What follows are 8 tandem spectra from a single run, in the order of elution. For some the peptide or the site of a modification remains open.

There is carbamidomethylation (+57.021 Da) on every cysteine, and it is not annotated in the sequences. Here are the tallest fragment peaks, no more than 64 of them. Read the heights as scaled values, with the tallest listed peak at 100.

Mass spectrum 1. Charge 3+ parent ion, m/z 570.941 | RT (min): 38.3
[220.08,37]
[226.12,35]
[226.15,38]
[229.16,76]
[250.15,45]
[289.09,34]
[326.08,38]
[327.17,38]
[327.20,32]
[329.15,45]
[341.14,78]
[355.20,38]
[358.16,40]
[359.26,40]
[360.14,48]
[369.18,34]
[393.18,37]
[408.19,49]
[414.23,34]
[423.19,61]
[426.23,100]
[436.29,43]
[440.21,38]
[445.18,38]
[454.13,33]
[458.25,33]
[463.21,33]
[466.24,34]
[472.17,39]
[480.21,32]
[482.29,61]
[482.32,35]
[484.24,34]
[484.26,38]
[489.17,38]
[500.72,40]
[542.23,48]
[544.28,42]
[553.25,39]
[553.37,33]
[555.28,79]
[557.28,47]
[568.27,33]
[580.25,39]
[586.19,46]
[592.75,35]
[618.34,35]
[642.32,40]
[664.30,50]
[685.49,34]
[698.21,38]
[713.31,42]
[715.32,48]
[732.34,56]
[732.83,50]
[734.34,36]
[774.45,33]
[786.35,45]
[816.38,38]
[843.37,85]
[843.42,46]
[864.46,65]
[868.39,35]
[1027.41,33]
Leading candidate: APSAVECQAEDAPGVPL (85%)
Modified residues: only the fixed ones
Elemental formula: C72H115N19O27S
Calculated mass: 1709.7931 Da
Share of listed intensity explained: 15%
Termini: one end was not made by the enzyme
Peak labels:
y5	482.29
b4	327.17
b5	426.23
b6	555.28
b7	715.32
b8	843.37

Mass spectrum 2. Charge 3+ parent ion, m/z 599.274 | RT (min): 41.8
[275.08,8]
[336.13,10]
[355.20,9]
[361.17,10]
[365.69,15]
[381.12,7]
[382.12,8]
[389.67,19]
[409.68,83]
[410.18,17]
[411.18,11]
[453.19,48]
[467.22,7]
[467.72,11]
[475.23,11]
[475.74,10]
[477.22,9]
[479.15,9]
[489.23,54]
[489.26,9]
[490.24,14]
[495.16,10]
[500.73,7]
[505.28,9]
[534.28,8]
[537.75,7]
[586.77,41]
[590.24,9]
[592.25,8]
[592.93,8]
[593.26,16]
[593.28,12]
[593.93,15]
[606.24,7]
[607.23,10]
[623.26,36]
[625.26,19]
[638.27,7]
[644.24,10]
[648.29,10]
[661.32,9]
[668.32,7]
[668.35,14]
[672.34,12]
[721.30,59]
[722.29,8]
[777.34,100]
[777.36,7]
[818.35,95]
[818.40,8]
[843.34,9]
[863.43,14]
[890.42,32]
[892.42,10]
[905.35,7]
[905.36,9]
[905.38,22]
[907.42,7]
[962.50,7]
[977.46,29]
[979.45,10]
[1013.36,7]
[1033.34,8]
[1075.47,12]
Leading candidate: KNCGYPGISPEDCAAR at M+1 (99%)
Modified residues: only the fixed ones
Elemental formula: C73H115N23O26S2
Calculated mass: 1793.7825 Da
Share of listed intensity explained: 63%
Source protein: Trefoil factor 2 (TFF2, A0A8D1EDB7)
Location: 125-140
Peak labels:
y4	477.22
y5	592.25
y6	721.30
y7	818.35
y7²⁺	409.68
y8	905.38
y8²⁺	453.19
y10	1075.47
y11²⁺	586.77
b5	623.26
b7	777.34
b8	890.42
b9	977.46
b9²⁺	489.23
b10²⁺	537.75
y9-H2O²⁺	500.73
b5-NH3	606.24
b11-H2O²⁺	593.28
prec-H2O³⁺	592.93
prec-NH3³⁺	593.26
internal PGIS	355.20
internal NCGY	495.16
internal PEDCAA	644.24

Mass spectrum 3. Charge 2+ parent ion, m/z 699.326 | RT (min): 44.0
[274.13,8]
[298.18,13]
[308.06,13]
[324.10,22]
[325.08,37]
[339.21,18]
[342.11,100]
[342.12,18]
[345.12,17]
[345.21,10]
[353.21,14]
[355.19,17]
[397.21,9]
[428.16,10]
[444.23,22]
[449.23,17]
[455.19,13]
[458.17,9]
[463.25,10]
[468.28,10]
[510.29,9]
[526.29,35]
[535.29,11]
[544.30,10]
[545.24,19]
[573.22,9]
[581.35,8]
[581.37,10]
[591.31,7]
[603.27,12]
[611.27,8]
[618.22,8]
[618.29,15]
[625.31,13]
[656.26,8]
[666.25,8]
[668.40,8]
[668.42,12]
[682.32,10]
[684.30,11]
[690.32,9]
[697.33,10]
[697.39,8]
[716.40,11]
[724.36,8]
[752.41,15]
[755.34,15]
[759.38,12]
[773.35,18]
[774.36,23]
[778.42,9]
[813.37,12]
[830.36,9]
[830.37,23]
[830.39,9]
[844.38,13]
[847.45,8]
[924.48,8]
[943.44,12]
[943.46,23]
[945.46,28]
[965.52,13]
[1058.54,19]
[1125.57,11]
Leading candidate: VECSPTVGLICY (99%)
Modified residues: only the fixed ones
Elemental formula: C60H96N14O20S2
Calculated mass: 1396.6367 Da
Share of listed intensity explained: 38%
Termini: one end was not made by the enzyme
Peak labels:
y2	342.11
y3	455.19
y6	724.36
b5	573.22
b7	773.35
b8	830.37
b9	943.46
y2-H2O	324.10
b4-H2O	458.17
b6-H2O	656.26
b7-H2O	755.34
a5	545.24
prec-H2O²⁺	690.32
internal PTV	298.18
internal CSP	345.12
internal PTVG	355.19
internal GLIC	444.23
internal PTVGL	468.28

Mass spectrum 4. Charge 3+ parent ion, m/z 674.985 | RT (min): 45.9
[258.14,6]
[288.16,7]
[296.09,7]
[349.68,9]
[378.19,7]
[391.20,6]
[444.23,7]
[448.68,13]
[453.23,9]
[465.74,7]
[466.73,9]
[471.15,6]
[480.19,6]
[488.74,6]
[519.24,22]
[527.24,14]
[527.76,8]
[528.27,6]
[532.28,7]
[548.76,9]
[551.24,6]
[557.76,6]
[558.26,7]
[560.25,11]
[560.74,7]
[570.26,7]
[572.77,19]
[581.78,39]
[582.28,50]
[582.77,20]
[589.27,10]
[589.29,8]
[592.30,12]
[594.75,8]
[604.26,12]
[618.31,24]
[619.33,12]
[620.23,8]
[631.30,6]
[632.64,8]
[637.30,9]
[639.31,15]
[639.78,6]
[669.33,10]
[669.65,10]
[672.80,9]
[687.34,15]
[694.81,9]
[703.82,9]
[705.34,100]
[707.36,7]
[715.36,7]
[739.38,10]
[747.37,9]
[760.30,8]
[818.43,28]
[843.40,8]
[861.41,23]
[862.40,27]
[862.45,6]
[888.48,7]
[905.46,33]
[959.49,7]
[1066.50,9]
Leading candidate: IKNNFEDPCSLSVENEK (90%)
Modified residues: only the fixed ones
Elemental formula: C85H135N23O32S
Calculated mass: 2021.9364 Da
Share of listed intensity explained: 50%
Termini: one end was not made by the enzyme
Peak labels:
y4	519.24
y5	618.31
y6	705.34
y7	818.43
y8	905.46
y8²⁺	453.23
y10²⁺	581.78
y16³⁺	637.30
b7	861.41
y6-H2O	687.34
y8-H2O²⁺	444.23
y10-H2O²⁺	572.77
b7-H2O	843.40
b9-NH3²⁺	551.24
b10-NH3²⁺	594.75
b12-NH3²⁺	694.81
internal SLS	288.16
y10²⁺ isotope	582.28

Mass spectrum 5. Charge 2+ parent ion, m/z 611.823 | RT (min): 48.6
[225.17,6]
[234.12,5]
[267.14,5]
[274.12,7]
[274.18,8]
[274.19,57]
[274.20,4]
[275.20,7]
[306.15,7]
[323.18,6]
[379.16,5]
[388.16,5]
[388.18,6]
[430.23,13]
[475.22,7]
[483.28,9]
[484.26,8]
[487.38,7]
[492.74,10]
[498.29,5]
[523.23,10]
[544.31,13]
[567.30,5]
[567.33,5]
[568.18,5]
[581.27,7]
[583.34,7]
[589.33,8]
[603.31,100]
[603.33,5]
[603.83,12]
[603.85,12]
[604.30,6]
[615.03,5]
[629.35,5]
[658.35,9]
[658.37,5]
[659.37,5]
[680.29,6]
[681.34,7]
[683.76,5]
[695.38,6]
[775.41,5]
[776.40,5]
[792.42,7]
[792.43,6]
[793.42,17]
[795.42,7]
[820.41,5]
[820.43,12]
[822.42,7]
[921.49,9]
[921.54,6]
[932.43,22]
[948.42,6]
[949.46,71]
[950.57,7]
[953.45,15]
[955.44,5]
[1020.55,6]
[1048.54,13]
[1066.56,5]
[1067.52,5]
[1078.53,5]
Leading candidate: RICLNYEVR (95%)
Modified residues: only the fixed ones
Elemental formula: C52H87N17O15S
Calculated mass: 1221.6288 Da
Share of listed intensity explained: 49%
Termini: one end was not made by the enzyme
Peak labels:
y2	274.19
y6	793.42
y7	953.45
b3	430.23
b6	820.41
b7	949.46
b8	1048.54
y6-H2O	775.41
y6-NH3	776.40
b7-NH3	932.43
a6	792.42
prec-NH3²⁺	603.31
internal CLN	388.16

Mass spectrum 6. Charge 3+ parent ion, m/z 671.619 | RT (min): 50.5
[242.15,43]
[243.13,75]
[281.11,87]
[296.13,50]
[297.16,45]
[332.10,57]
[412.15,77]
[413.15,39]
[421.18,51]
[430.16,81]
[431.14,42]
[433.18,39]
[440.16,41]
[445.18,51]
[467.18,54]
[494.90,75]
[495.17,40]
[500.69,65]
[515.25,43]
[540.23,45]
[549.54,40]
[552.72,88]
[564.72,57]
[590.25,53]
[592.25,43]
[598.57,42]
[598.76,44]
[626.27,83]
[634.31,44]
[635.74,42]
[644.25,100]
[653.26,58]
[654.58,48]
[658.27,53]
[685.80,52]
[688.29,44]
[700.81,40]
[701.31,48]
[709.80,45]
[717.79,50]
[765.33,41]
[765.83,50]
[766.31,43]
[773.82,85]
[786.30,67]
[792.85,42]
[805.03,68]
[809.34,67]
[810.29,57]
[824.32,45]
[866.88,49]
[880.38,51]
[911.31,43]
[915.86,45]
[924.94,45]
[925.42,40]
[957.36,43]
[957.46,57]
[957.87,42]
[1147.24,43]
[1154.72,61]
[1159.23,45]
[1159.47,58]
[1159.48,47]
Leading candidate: GHTCGLCGNFNSIQADDF (99%)
Modified residues: only the fixed ones
Elemental formula: C83H121N25O30S2
Calculated mass: 2011.8153 Da
Share of listed intensity explained: 41%
Termini: one end was not made by the enzyme
Peak labels:
y2	281.11
y4	467.18
b3	296.13
b6	626.27
b7	786.30
b9	957.36
b10²⁺	552.72
b12²⁺	653.26
b13²⁺	709.80
b14²⁺	773.82
b15²⁺	809.34
b16²⁺	866.88
b5-H2O	495.17
b8-H2O²⁺	413.15
b12-H2O²⁺	644.25
b13-H2O²⁺	700.81
b14-NH3²⁺	765.33
b17-NH3²⁺	915.86
internal CGN	332.10
internal QADD	430.16
internal GNFN	433.18
internal LCGN	445.18
b13-H2O²⁺ isotope	701.31
b14-NH3²⁺ isotope	765.83

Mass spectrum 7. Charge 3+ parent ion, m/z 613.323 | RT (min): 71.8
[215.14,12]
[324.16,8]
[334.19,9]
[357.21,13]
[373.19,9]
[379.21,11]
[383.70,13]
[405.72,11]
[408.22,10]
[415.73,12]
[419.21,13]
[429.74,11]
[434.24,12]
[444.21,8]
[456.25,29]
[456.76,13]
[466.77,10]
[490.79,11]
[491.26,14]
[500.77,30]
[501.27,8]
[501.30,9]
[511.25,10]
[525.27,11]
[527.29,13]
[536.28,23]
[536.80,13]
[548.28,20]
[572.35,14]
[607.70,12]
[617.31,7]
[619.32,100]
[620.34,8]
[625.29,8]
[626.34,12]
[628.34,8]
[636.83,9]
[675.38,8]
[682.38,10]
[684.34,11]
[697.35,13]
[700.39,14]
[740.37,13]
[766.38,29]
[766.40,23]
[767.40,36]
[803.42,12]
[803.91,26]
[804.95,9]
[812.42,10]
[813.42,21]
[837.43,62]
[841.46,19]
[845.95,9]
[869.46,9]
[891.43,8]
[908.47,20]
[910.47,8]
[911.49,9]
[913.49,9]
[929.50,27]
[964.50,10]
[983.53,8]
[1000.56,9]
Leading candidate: TISGLVEGTAAAFANTWK at M+1 (90%)
Modified residues: none
Elemental formula: C83H129N21O26
Calculated mass: 1835.9418 Da
Share of listed intensity explained: 36%
Peak labels:
y3	434.24
y4	548.28
y5	619.32
y6	766.38
y6²⁺	383.70
y7	837.43
y7²⁺	419.21
y8	908.47
b2	215.14
b7	700.39
b10	929.50
y8-NH3	891.43
y12-NH3²⁺	625.29
b7-H2O	682.38
b10-H2O	911.49

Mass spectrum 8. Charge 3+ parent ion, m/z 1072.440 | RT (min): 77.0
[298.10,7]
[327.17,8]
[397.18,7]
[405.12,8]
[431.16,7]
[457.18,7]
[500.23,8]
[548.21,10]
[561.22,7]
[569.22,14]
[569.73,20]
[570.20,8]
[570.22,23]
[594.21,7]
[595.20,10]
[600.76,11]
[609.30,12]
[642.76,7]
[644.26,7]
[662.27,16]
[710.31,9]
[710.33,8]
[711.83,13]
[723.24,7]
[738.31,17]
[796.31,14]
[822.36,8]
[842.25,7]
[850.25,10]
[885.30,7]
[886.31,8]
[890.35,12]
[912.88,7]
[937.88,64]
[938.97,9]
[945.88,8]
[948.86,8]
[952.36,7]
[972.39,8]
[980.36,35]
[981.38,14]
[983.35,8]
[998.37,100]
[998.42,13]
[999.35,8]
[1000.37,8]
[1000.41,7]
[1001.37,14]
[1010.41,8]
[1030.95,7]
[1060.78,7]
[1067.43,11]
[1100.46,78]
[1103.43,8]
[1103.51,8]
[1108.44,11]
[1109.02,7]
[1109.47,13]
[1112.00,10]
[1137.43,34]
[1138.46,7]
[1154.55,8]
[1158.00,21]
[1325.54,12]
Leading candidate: NCCFSDTIP(ox)EVPWCFFPMSVEDCHY at M+2 (25%) or NCCFSDTIPEVP(ox)WCFFPMSVEDCHY at M+2 (10%) or NCCFSDTIPEVPW(ox)CFFPMSVEDCHY at M+2 (5%)
Peak labels (top candidate):
y4	594.21
y5	723.24
y9	1137.43
y9²⁺	569.22
y10²⁺	642.76
y12²⁺	796.31
y14²⁺	937.88
y17²⁺	1108.44
b7	885.30
b8	998.37
b8-H2O	980.36
internal PWCFF	738.31
y9²⁺ isotope	569.73
b7 isotope	886.31

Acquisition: Species listed for the study: Homo sapiens and Sus scrofa domesticus. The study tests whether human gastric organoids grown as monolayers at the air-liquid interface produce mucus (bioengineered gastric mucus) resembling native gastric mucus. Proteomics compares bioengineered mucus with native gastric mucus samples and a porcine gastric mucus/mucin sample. Digestion was done with trypsin. MS/MS acquired on Bruker Daltonics timsTOF series.